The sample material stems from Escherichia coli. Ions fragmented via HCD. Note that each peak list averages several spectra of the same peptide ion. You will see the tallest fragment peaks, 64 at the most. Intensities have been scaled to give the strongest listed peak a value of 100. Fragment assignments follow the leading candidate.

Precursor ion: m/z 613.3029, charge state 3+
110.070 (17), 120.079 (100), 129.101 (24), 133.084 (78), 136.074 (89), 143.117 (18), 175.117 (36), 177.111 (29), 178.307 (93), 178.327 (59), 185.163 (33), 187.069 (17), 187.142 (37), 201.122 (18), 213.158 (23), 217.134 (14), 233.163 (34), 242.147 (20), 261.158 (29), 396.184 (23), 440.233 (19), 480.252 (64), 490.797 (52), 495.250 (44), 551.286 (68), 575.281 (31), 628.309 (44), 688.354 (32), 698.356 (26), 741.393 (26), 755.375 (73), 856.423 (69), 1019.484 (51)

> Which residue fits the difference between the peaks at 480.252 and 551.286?
The peaks are 71.034 apart, matching alanine (A) with residue mass 71.037.

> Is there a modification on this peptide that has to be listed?
No reportable modification.

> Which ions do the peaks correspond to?
175.117 -> y1+, 480.252 -> y4+, 551.286 -> y5+, 698.356 -> y6+, 755.375 -> y7+, 856.423 -> y8+, 1019.484 -> y9+, 261.158 -> b2+, 575.281 -> b5+, 688.354 -> b6+, 233.163 -> a2+, 187.069 -> internal-AD, 242.147 -> internal-QI, 120.079 -> imm(F), 136.074 -> imm(Y)

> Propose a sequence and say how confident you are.
IFADQIMYTGFAYAAR - near certain

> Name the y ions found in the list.
y1, y4, y5, y6, y7, y8 and y9.